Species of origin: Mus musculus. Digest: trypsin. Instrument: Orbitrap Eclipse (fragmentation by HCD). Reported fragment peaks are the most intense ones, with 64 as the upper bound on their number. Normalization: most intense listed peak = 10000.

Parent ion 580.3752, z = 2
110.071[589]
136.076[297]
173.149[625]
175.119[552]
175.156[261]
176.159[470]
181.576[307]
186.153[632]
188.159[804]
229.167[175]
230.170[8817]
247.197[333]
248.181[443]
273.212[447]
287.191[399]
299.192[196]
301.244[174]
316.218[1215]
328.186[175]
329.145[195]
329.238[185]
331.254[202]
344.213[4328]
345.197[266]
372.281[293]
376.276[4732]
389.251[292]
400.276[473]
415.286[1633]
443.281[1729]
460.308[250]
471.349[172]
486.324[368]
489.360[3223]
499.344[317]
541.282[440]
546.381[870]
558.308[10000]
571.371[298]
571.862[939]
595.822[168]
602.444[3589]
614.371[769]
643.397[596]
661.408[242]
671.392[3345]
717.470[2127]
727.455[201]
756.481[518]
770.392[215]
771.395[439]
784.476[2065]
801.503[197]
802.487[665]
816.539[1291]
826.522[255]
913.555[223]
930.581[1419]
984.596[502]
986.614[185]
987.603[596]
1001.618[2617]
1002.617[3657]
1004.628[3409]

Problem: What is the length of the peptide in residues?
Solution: Peptide length = 7 residues.

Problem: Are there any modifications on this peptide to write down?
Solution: Yes, the peptide carries a TMT 6/10/11-plex tag on the N-terminus and a TMT 6/10/11-plex tag on K7.

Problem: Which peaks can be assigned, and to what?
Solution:
m/z 376.276: y(1) +K(tmt)
m/z 489.360: y(2) +L
m/z 602.444: y(3) +I
m/z 717.470: y(4) +D
m/z 816.539: y(5) +V
m/z 287.191: b(1) +(tmt)-G
m/z 344.213: b(2) +G
m/z 443.281: b(3) +V
m/z 558.308: b(4) +D
m/z 671.392: b(5) +I
m/z 784.476: b(6) +L
m/z 471.349: y(2)-H2O
m/z 316.218: a(2)
m/z 415.286: a(3)
m/z 643.397: a(5)
m/z 756.481: a(6)
m/z 571.371: prec-H2O++
m/z 571.862: prec-NH3++
m/z 328.186: int. VDI
m/z 230.170: intact tag

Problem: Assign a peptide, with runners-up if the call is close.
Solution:
1. (tmt)-GGVDILK(tmt) 0.99

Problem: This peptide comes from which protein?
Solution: Teashirt homolog 1 (Tshz1, Q5DTH5), residues 553 to 559.

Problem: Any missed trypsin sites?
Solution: No, none.